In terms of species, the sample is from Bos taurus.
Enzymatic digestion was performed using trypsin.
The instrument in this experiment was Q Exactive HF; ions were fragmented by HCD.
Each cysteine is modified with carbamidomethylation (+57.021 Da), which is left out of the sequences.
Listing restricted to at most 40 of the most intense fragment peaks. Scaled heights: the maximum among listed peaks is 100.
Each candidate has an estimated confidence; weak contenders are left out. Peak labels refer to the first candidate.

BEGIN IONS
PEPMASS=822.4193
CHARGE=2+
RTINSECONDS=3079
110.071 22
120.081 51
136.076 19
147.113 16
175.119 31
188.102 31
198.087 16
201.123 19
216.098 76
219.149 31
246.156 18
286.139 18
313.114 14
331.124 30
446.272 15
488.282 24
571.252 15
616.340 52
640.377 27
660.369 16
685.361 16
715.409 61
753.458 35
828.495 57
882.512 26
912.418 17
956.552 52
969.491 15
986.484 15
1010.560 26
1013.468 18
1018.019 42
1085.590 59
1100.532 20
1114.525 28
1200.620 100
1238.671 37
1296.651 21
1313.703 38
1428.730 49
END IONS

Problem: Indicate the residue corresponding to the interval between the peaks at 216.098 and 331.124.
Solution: Here the gap is 115.026, a match for aspartate (D) with its residue mass of 115.027.

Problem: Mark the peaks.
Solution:
175.12 → y1
188.10 → a2
198.09 → b2-H2O
216.10 → b2
246.16 → y2
313.11 → b3-H2O
331.12 → b3
488.28 → y4
616.34 → y5
715.41 → y6
828.50 → y7
956.55 → y8
1085.59 → y9
1200.62 → y10
1313.70 → y11
1428.73 → y12

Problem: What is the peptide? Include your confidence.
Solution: NTDLDEQLVQELAR [0.99]
Probably co-isolated: FVDGLMIHSGDPVNYYVDTAVR [z=3] - y4 446.27, y6 660.37, y9 1100.53, y11 1296.65